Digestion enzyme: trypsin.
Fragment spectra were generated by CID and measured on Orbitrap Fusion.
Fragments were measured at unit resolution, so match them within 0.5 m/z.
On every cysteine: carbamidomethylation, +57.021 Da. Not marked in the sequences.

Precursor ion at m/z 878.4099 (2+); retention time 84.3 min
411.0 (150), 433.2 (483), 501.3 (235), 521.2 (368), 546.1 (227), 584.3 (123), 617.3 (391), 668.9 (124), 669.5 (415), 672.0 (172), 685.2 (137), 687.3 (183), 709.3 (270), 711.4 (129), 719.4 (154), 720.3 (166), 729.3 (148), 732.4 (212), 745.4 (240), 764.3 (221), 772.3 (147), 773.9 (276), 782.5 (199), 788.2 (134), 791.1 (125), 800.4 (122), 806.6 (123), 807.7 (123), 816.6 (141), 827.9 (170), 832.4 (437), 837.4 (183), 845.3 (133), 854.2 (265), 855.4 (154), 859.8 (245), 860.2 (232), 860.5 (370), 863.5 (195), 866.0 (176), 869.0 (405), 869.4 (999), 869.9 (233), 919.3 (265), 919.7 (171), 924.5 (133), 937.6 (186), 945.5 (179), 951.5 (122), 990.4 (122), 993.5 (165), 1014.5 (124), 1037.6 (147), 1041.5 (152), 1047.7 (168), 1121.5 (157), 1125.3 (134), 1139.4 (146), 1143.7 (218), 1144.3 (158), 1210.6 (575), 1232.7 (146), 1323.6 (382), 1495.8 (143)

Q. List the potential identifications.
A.
1. DMDALYQSSGAALTANK | 99%

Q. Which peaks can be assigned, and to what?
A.
* 433.2 = y4 or b4
* 546.1 = b5 or y5
* 617.3 = y6
* 709.3 = b6
* 745.4 = y8
* 832.4 = y9
* 837.4 = b7
* 869.4 = precursor-H2O++
* 919.3 = y10
* 924.5 = b8
* 993.5 = b9-H2O
* 1047.7 = y11
* 1121.5 = b11-H2O
* 1139.4 = b11
* 1210.6 = y12
* 1323.6 = y13
* 1495.8 = b15

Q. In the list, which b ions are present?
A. b6, b7, b8, b11 and b15.